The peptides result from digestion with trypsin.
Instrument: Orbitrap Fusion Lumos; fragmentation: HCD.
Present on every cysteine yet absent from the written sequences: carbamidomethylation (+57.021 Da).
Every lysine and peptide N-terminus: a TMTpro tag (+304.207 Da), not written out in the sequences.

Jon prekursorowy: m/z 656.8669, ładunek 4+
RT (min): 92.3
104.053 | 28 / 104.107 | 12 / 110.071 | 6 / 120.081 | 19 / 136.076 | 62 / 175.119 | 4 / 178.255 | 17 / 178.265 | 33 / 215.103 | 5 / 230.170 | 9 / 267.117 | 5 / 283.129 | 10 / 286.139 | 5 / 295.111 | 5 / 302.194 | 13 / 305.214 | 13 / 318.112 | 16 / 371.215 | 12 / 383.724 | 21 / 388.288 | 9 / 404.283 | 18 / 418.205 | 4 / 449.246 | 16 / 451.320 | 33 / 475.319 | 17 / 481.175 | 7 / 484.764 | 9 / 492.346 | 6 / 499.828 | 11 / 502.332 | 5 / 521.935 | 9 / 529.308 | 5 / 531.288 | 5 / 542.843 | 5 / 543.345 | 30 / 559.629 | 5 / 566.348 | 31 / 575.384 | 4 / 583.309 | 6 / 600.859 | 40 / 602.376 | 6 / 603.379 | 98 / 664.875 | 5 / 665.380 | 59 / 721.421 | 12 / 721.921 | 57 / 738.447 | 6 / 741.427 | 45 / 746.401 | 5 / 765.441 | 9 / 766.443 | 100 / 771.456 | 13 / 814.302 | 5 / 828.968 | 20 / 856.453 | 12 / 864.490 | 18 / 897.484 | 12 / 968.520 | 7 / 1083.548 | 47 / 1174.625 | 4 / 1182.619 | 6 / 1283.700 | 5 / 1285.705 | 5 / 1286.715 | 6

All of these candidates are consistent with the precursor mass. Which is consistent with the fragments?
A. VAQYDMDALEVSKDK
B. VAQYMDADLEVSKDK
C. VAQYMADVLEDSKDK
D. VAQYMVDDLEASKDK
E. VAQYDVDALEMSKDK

Best fit: C

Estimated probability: 99%
Peaks accounted for:
- b4, 766.443
- b3, 603.379
- Y immonium, 136.076
- y6^2, 665.380
- y7^2, 721.921
- b7, 1083.548
- y5^2, 600.859
- y1, 451.320
- y2, 566.348
- y4^2, 543.345
- M immonium, 104.053
- y9^2, 828.968
- y10^2, 864.490
- b1, 404.283
- b2, 475.319
- internal MAD, 318.112
- y8^2, 771.456
- tag ion, 305.214
- b5, 897.484
- y3^2, 499.828
- internal YMAD, 481.175
- b6, 968.520
- a4, 738.447
- b8, 1182.619
- internal YM-CO, 267.117
- internal ADV, 286.139
- internal YM, 295.111
- internal DV, 215.103
- a3, 575.384